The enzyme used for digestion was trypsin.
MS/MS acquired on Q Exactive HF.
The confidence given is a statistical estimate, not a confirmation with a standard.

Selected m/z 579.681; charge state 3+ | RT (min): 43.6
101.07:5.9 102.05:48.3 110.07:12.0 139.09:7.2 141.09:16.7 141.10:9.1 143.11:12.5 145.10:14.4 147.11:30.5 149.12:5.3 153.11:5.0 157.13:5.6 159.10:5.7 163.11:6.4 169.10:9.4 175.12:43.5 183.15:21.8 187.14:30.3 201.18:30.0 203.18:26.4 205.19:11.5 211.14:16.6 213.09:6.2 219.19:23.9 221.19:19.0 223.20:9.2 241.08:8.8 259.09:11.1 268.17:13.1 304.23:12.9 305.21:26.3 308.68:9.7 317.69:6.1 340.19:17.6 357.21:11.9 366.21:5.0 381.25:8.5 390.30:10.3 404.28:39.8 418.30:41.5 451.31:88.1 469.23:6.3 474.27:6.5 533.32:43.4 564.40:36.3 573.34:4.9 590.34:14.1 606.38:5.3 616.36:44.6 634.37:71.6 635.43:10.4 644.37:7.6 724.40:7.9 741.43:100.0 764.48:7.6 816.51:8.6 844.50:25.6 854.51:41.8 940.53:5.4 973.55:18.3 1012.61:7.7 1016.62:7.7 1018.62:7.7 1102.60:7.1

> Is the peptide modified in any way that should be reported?
The answer is yes: an iTRAQ 8-plex tag on the N-terminus and an iTRAQ 8-plex tag on K10.

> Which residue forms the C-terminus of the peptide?
That is lysine (K).

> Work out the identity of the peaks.
y1 451.31
y2 564.40
y3 635.43
y4 764.48
b1 404.28
b2 533.32
b3 634.37
b5 844.50
b6 973.55
b7 1102.60
b3-H2O 616.36
a3 606.38
a5 816.51
internal-PLE 340.19
imm E 102.05
cleaved tag 305.21

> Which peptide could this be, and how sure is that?
[iTRAQ8plex]-VETPLEEAIK[iTRAQ8plex] (0.99)

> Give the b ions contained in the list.
b1, b2, b3, b5, b6 and b7.

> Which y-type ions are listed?
y1, y2, y3 and y4.

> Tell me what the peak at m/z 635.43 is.
The peak at m/z 635.43 belongs to y3, i.e. the last 3 residues (AIK), charge 1+.